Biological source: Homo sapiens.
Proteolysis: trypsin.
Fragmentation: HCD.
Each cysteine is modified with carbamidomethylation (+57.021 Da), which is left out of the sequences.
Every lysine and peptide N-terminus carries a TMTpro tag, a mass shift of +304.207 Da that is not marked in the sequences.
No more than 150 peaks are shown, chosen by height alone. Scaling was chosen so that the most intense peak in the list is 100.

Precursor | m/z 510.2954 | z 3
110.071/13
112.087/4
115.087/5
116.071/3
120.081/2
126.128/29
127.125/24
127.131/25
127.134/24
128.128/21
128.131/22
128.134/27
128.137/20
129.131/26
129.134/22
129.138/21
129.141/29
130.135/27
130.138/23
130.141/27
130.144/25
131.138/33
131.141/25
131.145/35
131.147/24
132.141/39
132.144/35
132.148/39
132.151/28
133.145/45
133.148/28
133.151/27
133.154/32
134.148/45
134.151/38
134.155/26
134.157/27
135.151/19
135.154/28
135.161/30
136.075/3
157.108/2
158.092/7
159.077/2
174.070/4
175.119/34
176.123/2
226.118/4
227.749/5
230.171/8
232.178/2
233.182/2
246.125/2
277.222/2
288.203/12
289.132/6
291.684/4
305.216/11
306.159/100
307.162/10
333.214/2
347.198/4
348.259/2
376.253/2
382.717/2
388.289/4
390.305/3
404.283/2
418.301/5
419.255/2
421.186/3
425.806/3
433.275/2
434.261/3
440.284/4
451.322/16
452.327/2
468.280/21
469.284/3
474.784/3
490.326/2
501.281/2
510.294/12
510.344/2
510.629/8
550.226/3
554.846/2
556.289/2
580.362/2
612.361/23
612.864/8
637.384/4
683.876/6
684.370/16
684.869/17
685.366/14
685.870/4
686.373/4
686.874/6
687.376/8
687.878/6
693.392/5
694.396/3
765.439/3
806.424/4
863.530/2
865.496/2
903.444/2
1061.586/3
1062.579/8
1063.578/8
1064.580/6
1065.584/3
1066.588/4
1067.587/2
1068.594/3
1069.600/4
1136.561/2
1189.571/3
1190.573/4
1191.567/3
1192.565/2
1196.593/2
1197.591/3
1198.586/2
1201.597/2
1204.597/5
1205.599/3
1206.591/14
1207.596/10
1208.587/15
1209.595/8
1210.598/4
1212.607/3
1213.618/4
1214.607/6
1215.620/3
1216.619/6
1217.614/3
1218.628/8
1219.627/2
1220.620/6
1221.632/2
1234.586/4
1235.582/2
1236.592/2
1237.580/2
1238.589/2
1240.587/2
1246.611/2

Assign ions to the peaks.
- y1 +R, 175.119
- y2 +M, 306.159
- y3 +D, 421.186
- y4 +E, 550.226
- y6(2+) +KE, 556.289
- b1 +I, 418.301
- b2(2+) +K, 425.806
- b3(2+) +E, 490.326
- b4(2+) +E, 554.846
- b5(2+) +D, 612.361
- y1-H2O, 157.108
- y1-NH3, 158.092
- y2-NH3, 289.132
- a1, 390.305
- precursor(3+), 510.294
- internal-KEED, 806.424
- immonium R-NH3, 112.087
- tag ion, 305.216
- reporter, 126.128
- reporter, 127.125
- reporter, 127.131
- reporter, 127.134
- reporter, 128.128
- reporter, 128.131
- reporter, 128.134
- reporter, 128.137
- reporter, 129.131
- reporter, 129.134
- reporter, 129.138
- reporter, 129.141
- reporter, 130.135
- reporter, 130.138
- reporter, 130.141
- reporter, 130.144
- reporter, 131.138
- reporter, 131.141
- reporter, 131.145
- reporter, 131.147
- reporter, 132.141
- reporter, 132.144
- reporter, 132.148
- reporter, 132.151
- reporter, 133.145
- reporter, 133.148
- reporter, 133.151
- reporter, 133.154
- reporter, 134.148
- reporter, 134.151
- reporter, 134.155
- reporter, 134.157
- reporter, 135.151
- reporter, 135.154
- reporter, 135.161
- y1 iso1, 176.123
- y2 iso1, 307.162
- precursor(3+) iso1, 510.629
- b5(2+) iso1, 612.864

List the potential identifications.
IKEEDMR
Match probability: 0.99

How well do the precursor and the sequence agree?
Calculated m/z: 510.2931; error: +4.4 ppm.

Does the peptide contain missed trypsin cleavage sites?
The enzyme failed to cut after K2, giving a count of 1.

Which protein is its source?
Ubiquitin carboxyl-terminal hydrolase 32 (USP32, Q8NFA0), residues 661 to 667.